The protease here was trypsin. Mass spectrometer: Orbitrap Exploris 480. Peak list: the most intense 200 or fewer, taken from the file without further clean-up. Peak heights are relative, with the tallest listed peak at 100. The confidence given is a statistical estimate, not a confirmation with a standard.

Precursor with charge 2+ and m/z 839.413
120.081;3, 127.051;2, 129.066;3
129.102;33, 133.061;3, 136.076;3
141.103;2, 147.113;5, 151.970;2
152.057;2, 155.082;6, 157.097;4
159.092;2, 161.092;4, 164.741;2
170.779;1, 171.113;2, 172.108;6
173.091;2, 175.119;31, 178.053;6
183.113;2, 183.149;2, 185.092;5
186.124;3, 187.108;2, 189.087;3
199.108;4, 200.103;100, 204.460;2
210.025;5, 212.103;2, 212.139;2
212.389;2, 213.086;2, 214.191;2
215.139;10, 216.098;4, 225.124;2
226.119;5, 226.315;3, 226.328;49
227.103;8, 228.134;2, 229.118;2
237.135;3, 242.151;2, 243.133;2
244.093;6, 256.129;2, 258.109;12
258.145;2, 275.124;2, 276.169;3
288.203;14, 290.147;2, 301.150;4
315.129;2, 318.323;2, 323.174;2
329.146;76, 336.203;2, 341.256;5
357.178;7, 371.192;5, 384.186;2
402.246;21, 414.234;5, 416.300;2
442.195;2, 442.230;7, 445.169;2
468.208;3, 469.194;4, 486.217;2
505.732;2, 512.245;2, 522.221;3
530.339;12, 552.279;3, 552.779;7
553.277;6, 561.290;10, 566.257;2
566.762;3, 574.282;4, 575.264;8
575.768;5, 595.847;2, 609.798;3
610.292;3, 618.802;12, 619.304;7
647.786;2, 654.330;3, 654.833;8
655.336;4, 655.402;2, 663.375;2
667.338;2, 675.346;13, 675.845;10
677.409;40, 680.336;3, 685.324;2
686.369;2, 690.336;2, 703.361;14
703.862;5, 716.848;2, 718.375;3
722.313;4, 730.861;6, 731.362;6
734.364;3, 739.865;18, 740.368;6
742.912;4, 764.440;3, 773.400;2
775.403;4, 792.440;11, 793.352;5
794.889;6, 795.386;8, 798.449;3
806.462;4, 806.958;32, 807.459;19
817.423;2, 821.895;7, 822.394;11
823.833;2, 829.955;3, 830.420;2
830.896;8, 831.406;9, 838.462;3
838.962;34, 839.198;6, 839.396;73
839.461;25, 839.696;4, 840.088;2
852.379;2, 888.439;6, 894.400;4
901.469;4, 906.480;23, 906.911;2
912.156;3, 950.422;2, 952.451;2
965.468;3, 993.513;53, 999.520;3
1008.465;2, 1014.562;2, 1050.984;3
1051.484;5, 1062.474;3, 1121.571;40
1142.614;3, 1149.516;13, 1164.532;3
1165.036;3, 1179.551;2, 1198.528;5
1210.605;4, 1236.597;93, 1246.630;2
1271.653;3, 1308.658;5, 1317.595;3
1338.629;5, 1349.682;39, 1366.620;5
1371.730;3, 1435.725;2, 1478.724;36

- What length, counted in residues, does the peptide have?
  Peptide length = 14 residues.

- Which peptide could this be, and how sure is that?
  AQEIDQSNDFKNLR (very strong, 99%)

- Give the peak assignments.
  immonium F at 120.081 | a2 at 172.108 | y1 at 175.119 | b2 at 200.103 | internal-EI-28 at 215.139 | internal-QS at 216.098 | internal-EI-18 at 225.124 | internal-NL at 228.134 | internal-ID at 229.118 | internal-EI at 243.133 | internal-DQ at 244.093 | internal-QE at 258.109 | internal-FK at 276.169 | y2 at 288.203 | a3 at 301.150 | b3 at 329.146 | internal-IDQ at 357.178 | internal-QEI at 371.192 | y3 at 402.246 | a4 at 414.234 | b4 at 442.230 | internal-DQSN at 445.169 | internal-QEID at 486.217 | y4 at 530.339 | y9-18^2 at 552.279 | y9-17^2 at 552.779 | y9-17^2+i at 553.277 | y9^2 at 561.290 | y10-18^2 at 609.798 | y10-17^2 at 610.292 | y10^2 at 618.802 | y10^2+i at 619.304 | y11^2 at 675.346 | y11^2+i at 675.845 | y5 at 677.409 | y12-18^2 at 730.861 | y12-18^2+i at 731.362 | y12^2 at 739.865 | y12^2+i at 740.368 | y6-17 at 775.403 | y6 at 792.440 | y13-18^2 at 794.889 | y13-17^2 at 795.386 | parent-17^2 at 830.896 | parent-17^2+i at 831.406 | y7 at 906.480 | y8 at 993.513 | y9 at 1121.571 | y10 at 1236.597 | y11 at 1349.682 | y12 at 1478.724

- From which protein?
  Isovaleryl-CoA dehydrogenase, mitochondrial (Ivd, P12007), residues 66 to 79.